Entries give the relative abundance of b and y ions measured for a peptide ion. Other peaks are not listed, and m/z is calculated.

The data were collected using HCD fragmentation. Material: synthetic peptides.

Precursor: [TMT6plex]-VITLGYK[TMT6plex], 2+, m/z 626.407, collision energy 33
mz 329.2386 intens 1.00 b1
mz 376.2757 intens 0.28 y1
mz 442.3227 intens 0.51 b2
mz 539.3391 intens 0.14 y2
mz 543.3704 intens 0.38 b3
mz 596.3605 intens 0.62 y3
mz 656.4544 intens 0.25 b4
mz 709.4446 intens 0.24 y4
mz 713.4759 intens 0.13 b5
mz 810.4922 intens 0.40 y5
mz 876.5392 intens 0.06 b6
mz 923.5764 intens 0.45 y6

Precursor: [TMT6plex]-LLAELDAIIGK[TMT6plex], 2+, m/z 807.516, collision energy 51
mz 343.2543 intens 1.00 b1
mz 376.2757 intens 0.14 y1
mz 433.2972 intens 0.26 y2
mz 456.3383 intens 0.57 b2
mz 527.3754 intens 0.35 b3
mz 546.3813 intens 0.13 y3
mz 656.4180 intens 0.34 b4
mz 659.4653 intens 0.03 y4
mz 730.5024 intens 0.02 y5
mz 769.5021 intens 0.05 b5
mz 845.5294 intens 0.01 y6
mz 884.5291 intens 0.36 b6
mz 955.5662 intens 0.05 b7

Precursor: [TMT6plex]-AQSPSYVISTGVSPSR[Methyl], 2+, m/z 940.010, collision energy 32
mz 189.1346 intens 0.32 y1
mz 301.2073 intens 0.84 b1
mz 373.2194 intens 0.15 y3
mz 429.2659 intens 0.88 b2
mz 460.2514 intens 0.12 y4
mz 516.2979 intens 1.00 b3
mz 559.3198 intens 0.11 y5
mz 616.3413 intens 0.16 y6
mz 700.3827 intens 0.17 b5
mz 717.3890 intens 0.14 y7
mz 804.4210 intens 0.35 y8
mz 863.4460 intens 0.37 b6
mz 917.5051 intens 0.38 y9
mz 962.5145 intens 0.54 b7
mz 1016.5735 intens 0.23 y10
mz 1075.5985 intens 0.42 b8
mz 1320.6997 intens 0.17 b11
mz 1363.7216 intens 0.84 y13
mz 1419.7681 intens 0.24 b12
mz 1450.7537 intens 0.58 y14
mz 1506.8002 intens 0.25 b13
mz 1578.8123 intens 0.30 y15

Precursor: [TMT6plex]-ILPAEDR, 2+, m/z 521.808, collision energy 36
mz 175.1190 intens 1.00 y1
mz 290.1459 intens 0.33 y2
mz 343.2543 intens 0.60 b1
mz 419.1885 intens 0.01 y3
mz 456.3383 intens 0.76 b2
mz 490.2256 intens 0.03 y4
mz 553.3911 intens 0.03 b3
mz 587.2784 intens 0.43 y5
mz 624.4282 intens 0.23 b4
mz 700.3624 intens 0.36 y6
mz 753.4708 intens 0.21 b5
mz 868.4977 intens 0.41 b6

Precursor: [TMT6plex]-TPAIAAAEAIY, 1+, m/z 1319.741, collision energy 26
mz 331.2179 intens 0.44 b1
mz 499.3078 intens 0.21 b3
mz 612.3918 intens 0.57 b4
mz 683.4290 intens 0.56 b5
mz 754.4661 intens 0.56 b6
mz 825.5032 intens 0.52 b7
mz 954.5458 intens 0.71 b8
mz 989.5302 intens 0.13 y10
mz 1025.5829 intens 1.00 b9
mz 1138.6670 intens 0.99 b10